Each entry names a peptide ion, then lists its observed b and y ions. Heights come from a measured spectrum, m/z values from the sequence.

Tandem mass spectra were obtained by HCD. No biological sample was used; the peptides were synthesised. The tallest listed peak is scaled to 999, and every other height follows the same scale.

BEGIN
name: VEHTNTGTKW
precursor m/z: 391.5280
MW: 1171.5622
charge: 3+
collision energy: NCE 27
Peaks
205.097: 440 <y1+>
217.624: 30 <y3++>
229.118: 160 <b2+>
234.116: 20 <b4++>
246.134: 50 <y4++>
291.138: 130 <b5++>
296.658: 140 <y5++>
333.192: 549 <y2+>
341.661: 100 <b6++>
353.680: 20 <y6++>
366.177: 360 <b3+>
434.240: 330 <y3+>
467.225: 240 <b4+>
472.733: 250 <y8++>
484.743: 80 <b9++>
491.261: 999 <y4+>
537.254: 619 <y9++>
581.268: 420 <b5+>
592.309: 270 <y5+>
706.352: 80 <y6+>
739.337: 40 <b7+>
807.400: 270 <y7+>
END

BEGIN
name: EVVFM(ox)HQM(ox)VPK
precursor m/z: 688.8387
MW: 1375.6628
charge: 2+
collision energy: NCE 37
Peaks
147.113: 230 <y1+>
229.118: 669 <b2+>
244.166: 999 <y2+>
328.187: 150 <b3+>
343.234: 50 <y3+>
378.197: 70 <y6++>
451.715: 40 <y7++>
490.269: 80 <y4+>
525.249: 30 <y8++>
618.328: 80 <y5+>
755.387: 140 <y6+>
759.349: 40 <b6+>
887.408: 70 <b7+>
902.422: 40 <y7+>
1034.443: 50 <b8+>
1049.491: 30 <y8+>
END

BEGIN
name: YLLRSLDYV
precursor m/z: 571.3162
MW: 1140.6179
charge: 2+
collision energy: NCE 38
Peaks
118.086: 120 <y1+>
277.155: 70 <b2+>
281.150: 70 <y2+>
390.239: 10 <b3+>
546.340: 60 <b4+>
633.372: 30 <b5+>
746.456: 40 <b6+>
752.394: 40 <y6+>
861.483: 999 <b7+>
865.478: 190 <y7+>
978.562: 70 <y8+>
1024.546: 60 <b8+>
END

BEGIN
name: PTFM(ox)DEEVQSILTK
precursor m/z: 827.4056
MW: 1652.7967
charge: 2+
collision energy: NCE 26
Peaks
147.113: 166 <y1+>
199.108: 500 <b2+>
248.160: 833 <y2+>
346.176: 166 <b3+>
361.245: 999 <y3+>
493.212: 333 <b4+>
561.361: 500 <y5+>
608.238: 333 <b5+>
689.419: 500 <y6+>
728.355: 833 <y12++>
778.879: 166 <y13++>
788.488: 333 <y7+>
866.324: 333 <b7+>
917.530: 333 <y8+>
965.392: 333 <b8+>
1046.573: 333 <y9+>
1093.451: 166 <b9+>
1161.600: 666 <y10+>
1180.483: 166 <b10+>
1308.635: 333 <y11+>
1455.704: 333 <y12+>
END

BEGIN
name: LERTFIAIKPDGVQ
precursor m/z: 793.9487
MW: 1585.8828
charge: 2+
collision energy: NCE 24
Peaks
147.076: 250 <y1+>
246.145: 40 <y2+>
303.166: 30 <y3+>
399.235: 50 <b3+>
500.283: 30 <b4+>
515.246: 999 <y5+>
585.356: 70 <b10++>
642.869: 599 <b11++>
643.341: 529 <y6+>
647.351: 50 <b5+>
671.380: 40 <b12++>
672.885: 110 <y12++>
720.914: 370 <b13++>
737.407: 20 <y13++>
756.425: 70 <y7+>
760.435: 240 <b6+>
827.462: 130 <y8+>
831.472: 210 <b7+>
944.556: 729 <b8+>
1072.651: 979 <b9+>
1188.662: 30 <y11+>
1284.731: 60 <b11+>
1341.753: 20 <b12+>
END

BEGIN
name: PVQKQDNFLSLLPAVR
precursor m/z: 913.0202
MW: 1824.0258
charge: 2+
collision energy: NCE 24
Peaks
175.119: 210 <y1+>
197.128: 60 <b2+>
274.187: 30 <y2+>
325.187: 320 <b3+>
345.224: 30 <y3+>
442.277: 999 <y4+>
453.282: 280 <b4+>
555.361: 250 <y5+>
581.341: 160 <b5+>
668.445: 110 <y6+>
696.367: 180 <b6+>
750.930: 220 <y13++>
755.477: 290 <y7+>
810.410: 60 <b7+>
814.960: 490 <y14++>
868.561: 160 <y8+>
957.479: 110 <b8+>
1015.630: 70 <y9+>
1070.563: 160 <b9+>
1129.673: 180 <y10+>
1157.595: 50 <b10+>
1244.700: 240 <y11+>
1270.679: 150 <b11+>
1372.758: 340 <y12+>
1383.763: 430 <b12+>
1500.853: 140 <y13+>
1650.921: 70 <b15+>
END